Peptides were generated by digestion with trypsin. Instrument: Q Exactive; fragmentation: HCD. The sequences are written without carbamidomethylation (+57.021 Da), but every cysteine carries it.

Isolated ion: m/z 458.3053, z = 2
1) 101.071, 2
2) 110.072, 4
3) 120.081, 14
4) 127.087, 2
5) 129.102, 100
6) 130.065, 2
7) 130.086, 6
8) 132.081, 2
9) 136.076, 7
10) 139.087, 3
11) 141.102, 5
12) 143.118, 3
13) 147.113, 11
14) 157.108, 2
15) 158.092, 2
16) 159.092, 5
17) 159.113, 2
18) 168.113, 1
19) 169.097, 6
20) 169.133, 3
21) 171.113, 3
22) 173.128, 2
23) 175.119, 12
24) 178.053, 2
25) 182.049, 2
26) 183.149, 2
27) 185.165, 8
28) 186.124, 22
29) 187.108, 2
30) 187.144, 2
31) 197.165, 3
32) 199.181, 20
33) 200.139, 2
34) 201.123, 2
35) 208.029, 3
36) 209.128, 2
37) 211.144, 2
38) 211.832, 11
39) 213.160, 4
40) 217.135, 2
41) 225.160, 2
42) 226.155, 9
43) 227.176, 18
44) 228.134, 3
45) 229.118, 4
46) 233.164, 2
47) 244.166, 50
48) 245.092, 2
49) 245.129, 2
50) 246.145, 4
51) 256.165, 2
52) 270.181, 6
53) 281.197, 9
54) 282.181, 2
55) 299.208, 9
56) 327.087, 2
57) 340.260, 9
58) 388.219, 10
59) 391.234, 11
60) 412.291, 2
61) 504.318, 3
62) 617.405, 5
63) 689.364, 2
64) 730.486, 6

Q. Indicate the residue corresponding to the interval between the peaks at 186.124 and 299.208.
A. The observed gap, 113.084, agrees with the residue mass of leucine or isoleucine (L/I), 113.084.

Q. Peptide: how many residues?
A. 8 residues long.

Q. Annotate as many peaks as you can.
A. 147.113 y1 +K | 244.166 y2 +P | 391.234 y3 +F | 504.318 y4 +L | 617.405 y5 +I | 730.486 y6 +L | 186.124 b2 +GK | 299.208 b3 +L | 412.291 b4 +I | 129.102 y1-H2O | 130.086 y1-NH3 | 226.155 y2-H2O | 168.113 b2-H2O | 169.097 b2-NH3 | 281.197 b3-H2O | 282.181 b3-NH3 | 340.260 internal LIL | 120.081 F immonium

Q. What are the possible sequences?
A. GKLILFPK
Reliability: 0.99
Next best: -

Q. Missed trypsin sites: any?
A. The enzyme failed to cut after K2, giving a count of 1.

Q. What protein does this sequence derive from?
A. 60S ribosomal protein L13 (BOX15_Mlig018539g2, A0A267GDA5), residues 125 to 132 (not unique: other genes encoding it, 3).